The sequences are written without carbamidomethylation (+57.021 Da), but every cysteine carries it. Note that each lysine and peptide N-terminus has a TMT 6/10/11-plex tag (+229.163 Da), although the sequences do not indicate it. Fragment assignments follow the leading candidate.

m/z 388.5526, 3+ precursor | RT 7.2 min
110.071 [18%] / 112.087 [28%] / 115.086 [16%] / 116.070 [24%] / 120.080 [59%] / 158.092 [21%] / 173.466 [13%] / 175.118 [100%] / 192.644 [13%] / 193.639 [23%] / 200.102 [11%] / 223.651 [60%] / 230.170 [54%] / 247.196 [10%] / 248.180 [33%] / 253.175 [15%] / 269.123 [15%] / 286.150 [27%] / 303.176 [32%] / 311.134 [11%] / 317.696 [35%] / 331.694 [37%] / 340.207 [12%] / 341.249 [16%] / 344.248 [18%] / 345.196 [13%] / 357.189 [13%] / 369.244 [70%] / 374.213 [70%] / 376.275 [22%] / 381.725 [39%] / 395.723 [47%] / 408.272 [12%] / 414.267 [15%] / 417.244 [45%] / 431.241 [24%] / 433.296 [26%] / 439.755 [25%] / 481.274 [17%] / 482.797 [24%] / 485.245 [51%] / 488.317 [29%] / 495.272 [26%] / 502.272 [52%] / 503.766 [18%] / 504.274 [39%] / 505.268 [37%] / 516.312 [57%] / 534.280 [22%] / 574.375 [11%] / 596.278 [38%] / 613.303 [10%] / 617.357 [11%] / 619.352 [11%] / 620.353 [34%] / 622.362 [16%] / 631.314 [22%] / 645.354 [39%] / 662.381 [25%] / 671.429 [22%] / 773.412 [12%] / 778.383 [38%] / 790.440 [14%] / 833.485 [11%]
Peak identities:
175.118: y1
303.176: y2
374.213: y3
502.272: y4
631.314: y5
778.383: y6
193.639: b1(2+)
662.381: b3
331.694: b3(2+)
790.440: b4
395.723: b4(2+)
431.241: b5(2+)
495.272: b6(2+)
158.092: y1-17
286.150: y2-17
357.189: y3-17
485.245: y4-17
613.303: y5-18
516.312: b2-17
645.354: b3-17
773.412: b4-17
200.102: int(QA)
112.087: immonium R-17
120.080: immonium F
230.170: whole tag
Candidates:
1. RFEQAQR	very high
Modified residues: only the fixed ones | Molecular formula: C47[13C]4H83N16[15N]O14 | Monoisotopic mass: 1162.6410 Da | Intensity explained: 49% | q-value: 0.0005 | Protein match: Uncharacterized protein (CTHT_0064360, G0SEN3) | Protein positions: 183-189 | Species: Chaetomium thermophilum | Residues whose order the peaks leave open: none

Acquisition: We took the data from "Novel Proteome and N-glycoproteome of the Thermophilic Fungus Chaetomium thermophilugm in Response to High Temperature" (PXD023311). The sample comes from Thermochaetoides thermophila. Conditions of this sample: strain: CGMCC 3.17990; material: mycelium; medium: CCM medium; time: 3 days growth; temperature: 30, 50 and 55 °C mixed in one TMT set; fraction: 11. Digested with trypsin. Instrument: Q Exactive Plus (fragmentation by HCD).